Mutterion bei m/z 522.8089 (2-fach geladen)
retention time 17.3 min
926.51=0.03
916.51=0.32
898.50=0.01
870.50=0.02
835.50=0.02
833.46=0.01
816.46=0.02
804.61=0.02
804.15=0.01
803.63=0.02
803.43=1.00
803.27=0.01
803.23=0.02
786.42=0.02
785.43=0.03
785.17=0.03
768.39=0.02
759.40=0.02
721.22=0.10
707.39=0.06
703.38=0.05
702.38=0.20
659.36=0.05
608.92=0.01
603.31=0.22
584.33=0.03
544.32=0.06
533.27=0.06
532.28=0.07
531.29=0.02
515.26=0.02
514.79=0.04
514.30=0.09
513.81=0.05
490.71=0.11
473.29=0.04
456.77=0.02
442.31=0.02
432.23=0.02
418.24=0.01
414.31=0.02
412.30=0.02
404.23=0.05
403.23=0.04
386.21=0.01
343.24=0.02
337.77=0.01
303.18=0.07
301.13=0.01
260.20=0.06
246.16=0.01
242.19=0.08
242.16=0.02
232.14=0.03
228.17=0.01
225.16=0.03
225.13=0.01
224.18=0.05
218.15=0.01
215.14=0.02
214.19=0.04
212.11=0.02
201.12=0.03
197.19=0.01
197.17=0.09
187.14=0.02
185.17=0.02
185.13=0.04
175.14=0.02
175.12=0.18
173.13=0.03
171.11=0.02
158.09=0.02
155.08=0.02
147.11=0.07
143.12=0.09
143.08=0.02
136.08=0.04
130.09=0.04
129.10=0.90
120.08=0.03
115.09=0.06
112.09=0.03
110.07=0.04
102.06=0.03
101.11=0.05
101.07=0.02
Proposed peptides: {"KITVAELDR": 0.99}
Modified residues: none | Elemental formula: C45H81N13O15 | Calculated mass: 1043.5975 Da | Mass error: +5.5 ppm | Share of listed intensity explained: 48%
Assigned peaks:
803.43 y7
916.51 y8
603.31 y5
702.38 y6
175.12 y1
143.12 int VA-CO
242.19 b2
532.28 y4
513.81 parent-H2O^2+
224.18 b2-H2O
101.11 a1
214.19 a2
403.23 y3
173.13 int TV-CO
102.06 immonium E
112.09 immonium R-NH3
225.16 b2-NH3
201.12 int TV
158.09 y1-NH3
171.11 int VA
215.14 int IT
442.31 b4
870.50 b8
343.24 b3
187.14 int IT-CO
898.50 y8-H2O
386.21 y3-NH3

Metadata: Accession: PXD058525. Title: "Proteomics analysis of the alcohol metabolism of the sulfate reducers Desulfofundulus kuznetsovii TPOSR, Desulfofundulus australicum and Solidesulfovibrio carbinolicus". Sample details: material: cells; genotype: wild type; treatment: electron donor: methanol; dose: 20 mM; medium: sulfate basal medium with cobalt and vitamin B12; time: mid-exponential phase. Proteins were digested with trypsin. The instrument in this experiment was Orbitrap Exploris 480; ions were fragmented by HCD.